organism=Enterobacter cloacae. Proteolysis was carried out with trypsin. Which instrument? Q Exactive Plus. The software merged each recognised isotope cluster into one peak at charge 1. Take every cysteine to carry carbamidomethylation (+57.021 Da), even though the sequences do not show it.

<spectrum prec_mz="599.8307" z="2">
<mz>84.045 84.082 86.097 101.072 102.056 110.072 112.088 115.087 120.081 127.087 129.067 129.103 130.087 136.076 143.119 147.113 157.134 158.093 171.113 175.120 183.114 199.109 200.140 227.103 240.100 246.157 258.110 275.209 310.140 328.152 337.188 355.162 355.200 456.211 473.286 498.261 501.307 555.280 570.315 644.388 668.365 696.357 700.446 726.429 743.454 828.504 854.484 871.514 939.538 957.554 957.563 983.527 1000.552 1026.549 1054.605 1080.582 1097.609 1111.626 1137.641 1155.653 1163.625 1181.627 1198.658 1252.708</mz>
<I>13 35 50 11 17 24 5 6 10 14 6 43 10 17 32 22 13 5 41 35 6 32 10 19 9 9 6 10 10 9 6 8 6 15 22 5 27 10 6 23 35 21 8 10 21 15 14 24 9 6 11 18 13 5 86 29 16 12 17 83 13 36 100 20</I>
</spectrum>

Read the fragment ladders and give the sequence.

Precursor record: m/z 599.8307 | charge 2+ | neutral mass 1197.647 Da.

y ions in order from the C-terminus, measured from water plus a proton (19.018):
y1 175.120: +156.102 = R
y2 246.157: +71.037 = A
y4 473.286: +227.129 = possibly A + R, or L/I + N, or Q + V (order not shown)
y5 644.388: +171.102 = K(+43.01)
y6 743.454: +99.066 = V
y7 871.514: +128.060 = Q
y8 1000.552: +129.038 = E
y9 1097.609: +97.057 = P
Last y ion to whole peptide (MH+): 101.05 = T

Start at 1.007 (a proton) and follow the b series from the N-terminus:
b2 199.109: +198.102 = possibly P + T (order not shown)
b3 328.152: +129.043 = E
b4 456.211: +128.059 = Q
b5 555.280: +99.069 = V

So far the sequence reads TPEQVK[Carbamyl]<gap 227.129>AR, with masses in place of the unread parts.

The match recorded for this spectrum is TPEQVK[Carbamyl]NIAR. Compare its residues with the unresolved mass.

NI accounts for the 227.129 gap (calc. 227.127).
Calculated mass 1197.647 Da; observed 1197.647 Da.

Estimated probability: 90%
Peak labels:
175.120 → y1
246.157 → y2
473.286 → y4
644.388 → y5
743.454 → y6
871.514 → y7
1000.552 → y8
1097.609 → y9
199.109 → b2
328.152 → b3
456.211 → b4
555.280 → b5
158.093 → y1-NH3
726.429 → y6-NH3
854.484 → y7-NH3
983.527 → y8-NH3
1080.582 → y9-NH3
310.140 → b3-H2O
171.113 → a2
1198.658 → p
355.162 → internal PEQ
84.045 → imm(E-H2O)
86.097 → imm(L/I)
101.072 → imm(Q)
102.056 → imm(E)
112.088 → imm(R-NH3)